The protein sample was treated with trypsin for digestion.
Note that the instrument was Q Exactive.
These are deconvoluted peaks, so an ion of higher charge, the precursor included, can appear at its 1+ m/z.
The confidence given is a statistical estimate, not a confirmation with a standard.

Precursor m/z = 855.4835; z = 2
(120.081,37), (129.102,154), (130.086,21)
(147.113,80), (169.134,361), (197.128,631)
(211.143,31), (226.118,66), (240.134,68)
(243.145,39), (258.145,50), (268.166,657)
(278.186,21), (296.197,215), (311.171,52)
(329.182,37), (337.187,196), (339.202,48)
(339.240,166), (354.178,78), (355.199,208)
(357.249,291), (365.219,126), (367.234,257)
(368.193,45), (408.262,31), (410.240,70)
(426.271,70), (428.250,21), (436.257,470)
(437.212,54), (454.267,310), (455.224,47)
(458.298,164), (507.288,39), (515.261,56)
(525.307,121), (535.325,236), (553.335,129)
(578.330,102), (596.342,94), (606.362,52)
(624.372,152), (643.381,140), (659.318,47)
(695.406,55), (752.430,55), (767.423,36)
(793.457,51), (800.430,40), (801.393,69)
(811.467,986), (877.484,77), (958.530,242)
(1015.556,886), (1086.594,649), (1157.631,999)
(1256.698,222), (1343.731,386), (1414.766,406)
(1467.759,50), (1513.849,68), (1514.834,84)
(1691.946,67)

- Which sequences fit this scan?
  VPVASVAAGFPAGQTPLK 99%

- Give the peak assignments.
  * 120.081 = Imm-F
* 129.102 = y1-H2O
* 130.086 = y1-NH3
* 147.113 = y1
* 169.134 = a2
* 197.128 = b2
* 211.143 = internal-PL
* 226.118 = internal-PAG
* 240.134 = internal-VAS-H2O
* 258.145 = internal-VAS
* 268.166 = internal-PVA
* 278.186 = b3-H2O
* 296.197 = b3
* 329.182 = internal-ASVA
* 339.240 = y3-H2O
* 354.178 = internal-PAGQ
* 355.199 = internal-PVAS
* 357.249 = y3
* 367.234 = b4
* 426.271 = a5
* 436.257 = b5-H2O
* 454.267 = b5
* 455.224 = internal-PAGQT
* 458.298 = y4
* 525.307 = internal-PVASVA
* 535.325 = b6-H2O
* 553.335 = b6
* 606.362 = b7-H2O
* 624.372 = b7
* 643.381 = y6
* 695.406 = b8
* 752.430 = b9
* 793.457 = y8-H2O
* 811.467 = y8
* 958.530 = y9
* 1015.556 = y10
* 1086.594 = y11
* 1157.631 = y12
* 1256.698 = y13
* 1343.731 = y14
* 1414.766 = y15
* 1513.849 = y16

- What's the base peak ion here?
  m/z 1157.631 is assigned as y12, that is, the last 12 residues (AAGFPAGQTPLK), charge 1+.

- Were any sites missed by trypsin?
  None.